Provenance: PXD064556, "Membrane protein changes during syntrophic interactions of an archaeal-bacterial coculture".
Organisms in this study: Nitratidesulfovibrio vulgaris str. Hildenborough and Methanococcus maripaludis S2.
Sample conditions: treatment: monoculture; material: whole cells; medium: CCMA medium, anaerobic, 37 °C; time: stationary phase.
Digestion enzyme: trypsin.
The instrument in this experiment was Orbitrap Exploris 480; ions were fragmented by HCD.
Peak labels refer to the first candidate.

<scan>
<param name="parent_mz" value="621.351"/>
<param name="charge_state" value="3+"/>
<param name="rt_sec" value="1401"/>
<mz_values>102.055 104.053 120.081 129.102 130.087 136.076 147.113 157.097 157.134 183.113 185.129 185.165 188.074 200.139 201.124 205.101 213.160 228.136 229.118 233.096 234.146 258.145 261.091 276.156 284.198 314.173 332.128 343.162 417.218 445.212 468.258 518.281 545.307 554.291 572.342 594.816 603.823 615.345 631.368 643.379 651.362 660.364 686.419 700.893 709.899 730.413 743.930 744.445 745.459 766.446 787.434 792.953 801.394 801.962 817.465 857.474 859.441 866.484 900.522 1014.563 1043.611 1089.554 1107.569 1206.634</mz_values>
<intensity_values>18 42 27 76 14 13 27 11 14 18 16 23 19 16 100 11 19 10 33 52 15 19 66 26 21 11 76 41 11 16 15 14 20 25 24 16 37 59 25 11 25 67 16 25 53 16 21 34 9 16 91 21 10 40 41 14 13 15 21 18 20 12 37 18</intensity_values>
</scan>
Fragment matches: 201.12 (a2), 129.10 (y1-H2O), 615.35 (parent-H2O+++), 817.47 (y15++), 744.45 (y6), 229.12 (b2), 120.08 (imm F), 147.11 (y1), 276.16 (y2), 631.37 (y5), 743.93 (y14++), 1043.61 (y10), 258.15 (y2-H2O), 102.06 (a1), 686.42 (y13++), 518.28 (y4), 130.09 (y1-NH3), 228.14 (int(IGG))
Match: EVFDKSIGGGKIIIEEK (99%)
Molecular formula: C84H140N20O27 | Matched intensity: 33% | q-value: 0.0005 | Organism: Methanococcus maripaludis | Measured neutral mass: 1861.031 Da | Residues the ladder does not order: E1-V2, K5-I7, G8-K11, I14-E15